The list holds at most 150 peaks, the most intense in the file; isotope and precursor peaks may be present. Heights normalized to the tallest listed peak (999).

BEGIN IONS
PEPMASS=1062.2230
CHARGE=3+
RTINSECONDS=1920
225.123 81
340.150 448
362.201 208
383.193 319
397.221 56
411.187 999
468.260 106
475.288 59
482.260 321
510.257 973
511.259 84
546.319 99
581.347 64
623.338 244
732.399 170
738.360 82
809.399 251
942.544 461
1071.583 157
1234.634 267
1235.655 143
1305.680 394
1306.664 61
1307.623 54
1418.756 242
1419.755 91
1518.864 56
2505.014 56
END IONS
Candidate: (-17.03)-QIDAVIDALGVEAFNGAVIAYEPIWAIGTGK
Estimated confidence: confident, 99%
Mods: cyclisation to pyroglutamate on the N-terminus | Monoisotopic mass: 3183.6492 Da | Matched intensity: 94% | Bonds covered: 16 of 30
What each peak is:
| m/z | ion |
|---|---|
| 411.187 | b4 |
| 510.257 | b5 |
| 942.544 | y9 |
| 340.150 | b3 |
| 1305.680 | y12 |
| 482.260 | a5 |
| 383.193 | a4 |
| 1234.634 | y11 |
| 809.399 | b8 |
| 623.338 | b6 |
| 1418.756 | y13 |
| 362.201 | y4 |
| 732.399 | y7 |
| 1071.583 | y10 |
| 468.260 | internal PIWA |
| 546.319 | y6 |
| 1419.755 | y13 M+1 |
| 511.259 | b5 M+1 |
| 738.360 | b7 |
| 225.123 | b2 |
| 581.347 | internal PIWAI |
| 475.288 | y5 |
| 397.221 | internal PIW |

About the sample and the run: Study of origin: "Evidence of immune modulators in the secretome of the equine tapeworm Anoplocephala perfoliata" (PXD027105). Conditions of this sample: organism: Anoplocephala perfoliata; material: excretory-secretory products (culture supernatant of adult worms); medium: supplemented DMEM; time: 5 h in vitro maintenance. Digestion of the proteins employed trypsin. Instrument | Q Exactive HF.